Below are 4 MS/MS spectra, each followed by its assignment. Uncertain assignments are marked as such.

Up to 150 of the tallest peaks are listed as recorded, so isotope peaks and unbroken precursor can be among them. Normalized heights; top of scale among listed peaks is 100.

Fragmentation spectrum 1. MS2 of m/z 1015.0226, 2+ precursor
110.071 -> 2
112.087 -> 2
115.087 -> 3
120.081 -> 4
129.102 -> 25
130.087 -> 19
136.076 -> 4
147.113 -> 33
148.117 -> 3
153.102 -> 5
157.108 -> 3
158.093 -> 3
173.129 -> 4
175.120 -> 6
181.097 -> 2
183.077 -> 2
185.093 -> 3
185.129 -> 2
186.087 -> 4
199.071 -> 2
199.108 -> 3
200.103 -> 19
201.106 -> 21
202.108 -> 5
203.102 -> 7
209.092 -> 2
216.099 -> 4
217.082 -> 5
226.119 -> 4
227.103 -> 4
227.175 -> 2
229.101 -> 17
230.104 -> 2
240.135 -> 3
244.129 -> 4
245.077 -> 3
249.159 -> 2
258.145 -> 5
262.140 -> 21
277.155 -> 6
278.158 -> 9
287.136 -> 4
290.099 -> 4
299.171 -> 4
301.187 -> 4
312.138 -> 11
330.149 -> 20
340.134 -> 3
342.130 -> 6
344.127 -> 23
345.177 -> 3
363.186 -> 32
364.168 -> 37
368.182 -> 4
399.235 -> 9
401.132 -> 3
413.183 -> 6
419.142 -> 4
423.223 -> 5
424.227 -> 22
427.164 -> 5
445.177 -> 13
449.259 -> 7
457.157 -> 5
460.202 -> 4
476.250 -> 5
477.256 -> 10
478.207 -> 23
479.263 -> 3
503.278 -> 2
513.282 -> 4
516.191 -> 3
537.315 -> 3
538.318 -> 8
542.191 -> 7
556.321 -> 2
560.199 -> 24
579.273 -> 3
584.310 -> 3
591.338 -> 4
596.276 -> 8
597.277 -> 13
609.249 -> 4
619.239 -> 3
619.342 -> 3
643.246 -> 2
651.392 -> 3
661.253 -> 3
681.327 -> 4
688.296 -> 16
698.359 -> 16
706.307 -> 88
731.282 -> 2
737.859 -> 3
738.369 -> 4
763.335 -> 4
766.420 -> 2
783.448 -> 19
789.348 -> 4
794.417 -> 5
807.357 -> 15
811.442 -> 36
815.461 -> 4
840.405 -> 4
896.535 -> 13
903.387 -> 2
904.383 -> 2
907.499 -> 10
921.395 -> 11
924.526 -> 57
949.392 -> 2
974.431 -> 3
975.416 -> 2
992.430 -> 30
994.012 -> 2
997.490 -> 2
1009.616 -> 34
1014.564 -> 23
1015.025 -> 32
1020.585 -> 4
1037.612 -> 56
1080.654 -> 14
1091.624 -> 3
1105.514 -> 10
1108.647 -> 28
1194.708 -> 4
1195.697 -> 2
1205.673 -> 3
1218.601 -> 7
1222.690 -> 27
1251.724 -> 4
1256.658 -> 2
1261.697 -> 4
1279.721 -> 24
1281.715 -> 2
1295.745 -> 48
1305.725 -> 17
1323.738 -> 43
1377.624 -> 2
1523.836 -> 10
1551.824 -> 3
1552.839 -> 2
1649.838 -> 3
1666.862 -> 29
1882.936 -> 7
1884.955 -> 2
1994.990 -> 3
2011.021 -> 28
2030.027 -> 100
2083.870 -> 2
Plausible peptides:
1. RIENANILIANTPMDTDK (about even, 50%)
2. RLENANILIANTPMDTDK (about even, 50%)
Observed mass: 2028.031 Da
Assignments (first sequence):
147.11  y1
262.14  y2
363.19  y3
609.25  y5
706.31  y6
807.36  y7
921.40  y8
992.43  y9
1105.51  y10
1218.60  y11
399.24  b3
513.28  b4
584.31  b5
698.36  b6
811.44  b7
924.53  b8
1037.61  b9
1108.65  b10
1222.69  b11
1323.74  b12
1551.82  b14
1666.86  b15
1882.94  b17
129.10  y1-H2O
130.09  y1-NH3
244.13  y2-H2O
345.18  y3-H2O
460.20  y4-H2O
688.30  y6-H2O
789.35  y7-H2O
903.39  y8-H2O
974.43  y9-H2O
975.42  y9-NH3
681.33  b6-NH3
794.42  b7-NH3
907.50  b8-NH3
1020.59  b9-NH3
1091.62  b10-NH3
1205.67  b11-NH3
1305.73  b12-H2O
1649.84  b15-NH3
556.32  a5
783.45  a7
896.54  a8
1009.62  a9
1080.65  a10
1295.75  a12
1523.84  a14
1015.03  prec²⁺
158.09  int. NA-CO
181.10  int. TP-H2O
185.13  int. IA
186.09  int. NA
199.07  int. DT-H2O
199.11  int. TP
201.11  int. PM-CO
216.10  int. NT
217.08  int. DT
227.18  int. IL
229.10  int. PM
287.14  int. ANT
299.17  int. ANI
312.14  int. TPM-H2O
330.15  int. TPM
344.13  int. PMD
445.18  int. TPMD
560.20  int. PMDTD
112.09  immonium R-NH3
148.12  y1 M+1
202.11  int. PM-CO M+1
230.10  int. PM M+1
904.38  y8-H2O M+1
1552.84  b14 M+1

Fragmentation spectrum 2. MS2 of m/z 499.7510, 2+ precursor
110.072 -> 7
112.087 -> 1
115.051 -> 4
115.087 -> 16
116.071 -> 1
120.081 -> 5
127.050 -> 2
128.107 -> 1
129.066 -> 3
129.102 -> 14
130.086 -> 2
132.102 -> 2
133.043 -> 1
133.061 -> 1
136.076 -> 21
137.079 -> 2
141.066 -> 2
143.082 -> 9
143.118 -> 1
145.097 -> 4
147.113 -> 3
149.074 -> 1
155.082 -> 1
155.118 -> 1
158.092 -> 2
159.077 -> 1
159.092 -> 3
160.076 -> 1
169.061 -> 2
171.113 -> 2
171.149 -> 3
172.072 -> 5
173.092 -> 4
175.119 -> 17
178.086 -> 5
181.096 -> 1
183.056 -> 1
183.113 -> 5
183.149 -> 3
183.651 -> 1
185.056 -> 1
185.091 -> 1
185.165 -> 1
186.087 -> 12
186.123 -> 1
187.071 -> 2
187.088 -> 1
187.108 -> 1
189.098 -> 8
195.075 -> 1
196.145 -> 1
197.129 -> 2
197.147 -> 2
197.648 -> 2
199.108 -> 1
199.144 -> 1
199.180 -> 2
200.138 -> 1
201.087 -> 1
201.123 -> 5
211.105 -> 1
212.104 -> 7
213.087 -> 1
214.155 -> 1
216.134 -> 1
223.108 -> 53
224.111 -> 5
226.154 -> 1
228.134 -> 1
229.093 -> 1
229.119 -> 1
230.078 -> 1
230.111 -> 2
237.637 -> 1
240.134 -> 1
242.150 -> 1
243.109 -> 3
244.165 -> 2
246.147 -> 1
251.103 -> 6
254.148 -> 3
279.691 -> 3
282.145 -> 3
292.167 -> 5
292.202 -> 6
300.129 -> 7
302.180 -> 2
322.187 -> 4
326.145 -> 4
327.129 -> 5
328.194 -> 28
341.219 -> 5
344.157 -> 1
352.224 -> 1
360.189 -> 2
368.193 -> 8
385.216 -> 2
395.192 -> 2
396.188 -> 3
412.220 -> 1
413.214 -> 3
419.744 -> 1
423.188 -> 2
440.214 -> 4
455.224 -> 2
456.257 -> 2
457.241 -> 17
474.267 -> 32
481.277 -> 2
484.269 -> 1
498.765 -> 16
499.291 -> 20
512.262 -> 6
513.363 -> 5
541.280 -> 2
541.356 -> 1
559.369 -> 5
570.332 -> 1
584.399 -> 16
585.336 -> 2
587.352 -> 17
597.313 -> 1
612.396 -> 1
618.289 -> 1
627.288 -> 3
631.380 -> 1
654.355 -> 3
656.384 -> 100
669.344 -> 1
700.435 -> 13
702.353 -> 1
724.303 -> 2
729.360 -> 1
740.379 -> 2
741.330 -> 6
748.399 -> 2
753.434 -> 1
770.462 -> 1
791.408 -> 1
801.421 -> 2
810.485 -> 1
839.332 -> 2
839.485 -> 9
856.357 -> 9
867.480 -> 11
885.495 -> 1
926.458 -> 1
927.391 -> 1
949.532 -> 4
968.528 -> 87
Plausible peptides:
1. SYYKPNNL (highly likely, 95%)
Modified residues: none
Formula: C46H67N11O14
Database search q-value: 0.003
Observed mass: 997.487 Da
Assignments:
132.10  y1
246.15  y2
360.19  y3
457.24  y4
585.34  y5
748.40  y6
251.10  b2
228.13  y2-H2O
229.12  y2-NH3
440.21  y4-NH3
223.11  a2
136.08  immonium Y
137.08  immonium Y M+1
224.11  a2 M+1

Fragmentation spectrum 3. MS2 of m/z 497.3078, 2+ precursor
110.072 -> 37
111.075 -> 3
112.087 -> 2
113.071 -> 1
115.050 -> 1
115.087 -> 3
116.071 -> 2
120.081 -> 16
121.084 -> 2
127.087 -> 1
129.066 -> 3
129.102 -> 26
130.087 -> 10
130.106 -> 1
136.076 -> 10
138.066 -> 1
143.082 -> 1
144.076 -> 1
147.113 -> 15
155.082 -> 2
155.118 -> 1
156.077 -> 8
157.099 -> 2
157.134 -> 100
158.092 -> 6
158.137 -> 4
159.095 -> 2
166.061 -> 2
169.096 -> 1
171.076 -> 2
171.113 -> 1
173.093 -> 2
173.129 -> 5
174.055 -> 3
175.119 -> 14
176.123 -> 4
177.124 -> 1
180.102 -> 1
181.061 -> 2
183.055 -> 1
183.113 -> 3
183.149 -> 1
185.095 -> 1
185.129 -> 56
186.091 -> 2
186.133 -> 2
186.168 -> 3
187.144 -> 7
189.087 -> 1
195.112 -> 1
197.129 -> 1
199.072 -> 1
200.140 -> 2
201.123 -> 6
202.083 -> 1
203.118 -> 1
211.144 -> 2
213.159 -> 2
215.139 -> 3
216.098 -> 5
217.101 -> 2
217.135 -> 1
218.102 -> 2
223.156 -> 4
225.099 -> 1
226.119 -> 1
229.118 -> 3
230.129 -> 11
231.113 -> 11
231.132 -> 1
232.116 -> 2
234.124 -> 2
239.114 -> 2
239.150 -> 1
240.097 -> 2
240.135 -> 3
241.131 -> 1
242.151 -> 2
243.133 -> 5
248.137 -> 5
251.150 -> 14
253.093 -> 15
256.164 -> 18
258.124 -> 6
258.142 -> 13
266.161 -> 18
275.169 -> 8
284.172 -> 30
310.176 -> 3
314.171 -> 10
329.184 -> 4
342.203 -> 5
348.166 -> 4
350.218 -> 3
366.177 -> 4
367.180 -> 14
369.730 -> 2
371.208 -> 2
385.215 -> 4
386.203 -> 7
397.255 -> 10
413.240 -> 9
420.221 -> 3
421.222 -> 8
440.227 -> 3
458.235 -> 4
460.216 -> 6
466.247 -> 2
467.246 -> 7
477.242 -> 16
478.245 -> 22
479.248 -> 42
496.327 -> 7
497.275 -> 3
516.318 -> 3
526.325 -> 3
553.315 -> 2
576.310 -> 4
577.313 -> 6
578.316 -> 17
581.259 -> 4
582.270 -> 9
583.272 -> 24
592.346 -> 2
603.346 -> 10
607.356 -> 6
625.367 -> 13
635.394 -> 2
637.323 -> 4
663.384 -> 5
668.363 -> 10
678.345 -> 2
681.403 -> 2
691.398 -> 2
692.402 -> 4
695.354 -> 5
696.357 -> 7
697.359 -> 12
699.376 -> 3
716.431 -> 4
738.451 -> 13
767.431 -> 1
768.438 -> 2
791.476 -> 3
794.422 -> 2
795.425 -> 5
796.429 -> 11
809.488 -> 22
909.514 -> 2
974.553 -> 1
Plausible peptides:
1. ALALEVLHK (almost certain, 99%)
Modified residues: none
Formula: C46H80N12O12
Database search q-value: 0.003
Observed mass: 992.601 Da
Assignments:
147.11  y1
284.17  y2
397.26  y3
625.37  y5
738.45  y6
369.73  y6²⁺
809.49  y7
185.13  b2
256.16  b3
129.10  y1-H2O
130.09  y1-NH3
266.16  y2-H2O
607.36  y5-H2O
791.48  y7-H2O
157.13  a2
314.17  int. ALE
342.20  int. LEV
350.22  int. VLH
413.24  int. ALEV
110.07  immonium H
111.08  immonium H M+1
130.11  y1-H2O M+1
158.14  a2 M+1
186.13  b2 M+1

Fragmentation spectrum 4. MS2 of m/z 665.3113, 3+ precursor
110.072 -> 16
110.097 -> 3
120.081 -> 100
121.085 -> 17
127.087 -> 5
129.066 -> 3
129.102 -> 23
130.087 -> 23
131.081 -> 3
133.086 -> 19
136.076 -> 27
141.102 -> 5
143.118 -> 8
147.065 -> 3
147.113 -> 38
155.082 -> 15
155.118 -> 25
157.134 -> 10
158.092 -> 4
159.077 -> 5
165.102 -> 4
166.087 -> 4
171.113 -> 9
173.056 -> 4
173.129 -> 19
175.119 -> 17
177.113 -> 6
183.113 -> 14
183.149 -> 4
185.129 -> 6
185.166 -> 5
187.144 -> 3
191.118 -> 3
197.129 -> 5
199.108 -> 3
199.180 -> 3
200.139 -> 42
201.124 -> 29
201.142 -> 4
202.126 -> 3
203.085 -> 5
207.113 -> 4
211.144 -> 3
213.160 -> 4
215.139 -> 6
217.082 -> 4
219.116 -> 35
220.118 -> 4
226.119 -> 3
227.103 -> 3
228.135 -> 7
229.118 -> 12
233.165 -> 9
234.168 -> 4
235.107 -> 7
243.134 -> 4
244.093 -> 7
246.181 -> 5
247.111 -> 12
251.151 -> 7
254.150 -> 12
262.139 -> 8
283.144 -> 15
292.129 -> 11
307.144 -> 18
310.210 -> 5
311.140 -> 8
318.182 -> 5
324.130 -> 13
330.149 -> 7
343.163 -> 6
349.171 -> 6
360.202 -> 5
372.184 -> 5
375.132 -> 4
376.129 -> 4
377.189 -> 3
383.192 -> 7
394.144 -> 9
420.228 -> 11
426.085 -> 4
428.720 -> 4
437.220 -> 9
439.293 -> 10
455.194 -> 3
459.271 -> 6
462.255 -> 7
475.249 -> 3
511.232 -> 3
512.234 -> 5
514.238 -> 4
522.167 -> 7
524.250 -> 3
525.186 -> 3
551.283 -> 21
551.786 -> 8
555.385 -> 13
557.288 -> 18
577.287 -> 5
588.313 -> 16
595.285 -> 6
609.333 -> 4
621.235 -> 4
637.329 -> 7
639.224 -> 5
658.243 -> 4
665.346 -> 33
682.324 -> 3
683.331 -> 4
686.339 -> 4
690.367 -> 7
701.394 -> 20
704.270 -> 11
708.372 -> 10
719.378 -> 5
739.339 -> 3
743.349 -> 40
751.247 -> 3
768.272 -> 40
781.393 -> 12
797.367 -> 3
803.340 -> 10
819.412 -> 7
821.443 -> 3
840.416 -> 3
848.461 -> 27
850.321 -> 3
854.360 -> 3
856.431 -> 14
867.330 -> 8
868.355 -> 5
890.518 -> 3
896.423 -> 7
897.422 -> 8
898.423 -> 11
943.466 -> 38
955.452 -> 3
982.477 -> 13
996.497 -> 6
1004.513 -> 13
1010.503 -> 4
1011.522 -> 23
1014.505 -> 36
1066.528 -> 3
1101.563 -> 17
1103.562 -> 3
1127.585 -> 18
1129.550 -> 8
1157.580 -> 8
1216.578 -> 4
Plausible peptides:
1. M[Oxidation]VM[Oxidation]MNEVLASLGEHLC[Carbamidomethyl]K (highly likely, 85%)
2. M[Oxidation]VMM[Oxidation]NEVLASLGEHLC[Carbamidomethyl]K (less likely, 10%)
Modified residues: oxidation on M1, oxidation on M3 and carbamidomethylation on C16
Formula: C82H140N22O27S4
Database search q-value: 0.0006
Observed mass: 1992.912 Da
Assignments (first sequence):
147.11  y1
307.14  y2
420.23  y3
557.29  y4
743.35  y6
372.18  y6²⁺
856.43  y7
428.72  y7²⁺
943.47  y8
1014.51  y9
1127.59  y10
247.11  b2
394.14  b3
525.19  b4
639.22  b5
768.27  b6
867.33  b7
129.10  y1-H2O
130.09  y1-NH3
996.50  y9-H2O
183.11  b2-CH4SO
330.15  b3-CH4SO
704.27  b6-CH4SO
751.25  b6-NH3
803.34  b7-CH4SO
850.32  b7-NH3
219.12  a2
324.13  int. GEH
343.16  int. NEV
375.13  int. MNE
522.17  int. M[Oxidation]MNE
110.07  immonium H
220.12  a2 M+1

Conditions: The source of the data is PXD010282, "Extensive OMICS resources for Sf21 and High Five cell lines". The study's record names Spodoptera frugiperda and Trichoplusia ni. Proteins were digested with trypsin. Fragment peaks have been charge-reduced to 1+ wherever their charge could be determined.